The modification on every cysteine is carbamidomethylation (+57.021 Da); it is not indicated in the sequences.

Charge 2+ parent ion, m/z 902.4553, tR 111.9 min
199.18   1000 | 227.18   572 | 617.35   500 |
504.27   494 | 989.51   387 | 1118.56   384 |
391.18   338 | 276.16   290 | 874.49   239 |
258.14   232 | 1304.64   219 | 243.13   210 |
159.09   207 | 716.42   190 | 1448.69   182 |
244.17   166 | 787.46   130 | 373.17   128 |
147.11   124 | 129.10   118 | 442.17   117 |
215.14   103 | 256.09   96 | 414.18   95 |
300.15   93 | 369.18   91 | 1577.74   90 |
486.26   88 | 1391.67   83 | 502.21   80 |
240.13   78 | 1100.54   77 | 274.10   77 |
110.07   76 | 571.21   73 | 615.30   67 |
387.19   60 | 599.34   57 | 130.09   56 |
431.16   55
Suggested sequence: LLEGSWEDSAVILDEK - 99%
Modifications: none
Source protein: Monooxygenase (HCBAA847_2291, A0AAI8QHA4)
Residues: 172-187
Taxon: Helicobacter cinaedi
Precursor neutral mass: 1802.896 Da
Order not fixed by the main ion series: none
Labelled peaks: 129.10 y1-H2O+, 130.09 y1-NH3+, 147.11 y1+, 159.09 Imm-W, 199.18 a2+, 215.14 int(LE-CO), 227.18 b2+, 243.13 int(LE), 256.09 int(EGS-H2O), 258.14 y2-H2O+, 274.10 int(EGS), 276.16 y2+, 300.15 int(LEG), 373.17 y3-H2O+, 387.19 int(LEGS), 391.18 y3+, 431.16 int(WED), 486.26 y4-H2O+, 504.27 y4+, 599.34 y5-H2O+, 617.35 y5+, 716.42 y6+, 787.46 y7+, 874.49 y8+, 989.51 y9+, 1100.54 y10-H2O+, 1118.56 y10+, 1304.64 y11+, 1391.67 y12+, 1448.69 y13+, 1577.74 y14+

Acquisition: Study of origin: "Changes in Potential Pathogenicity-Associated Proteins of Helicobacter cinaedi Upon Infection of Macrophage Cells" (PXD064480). The origin of the sample is Helicobacter cinaedi CCUG 18818 = ATCC BAA-847. The digestion used trypsin. Instrument = Q Exactive HF.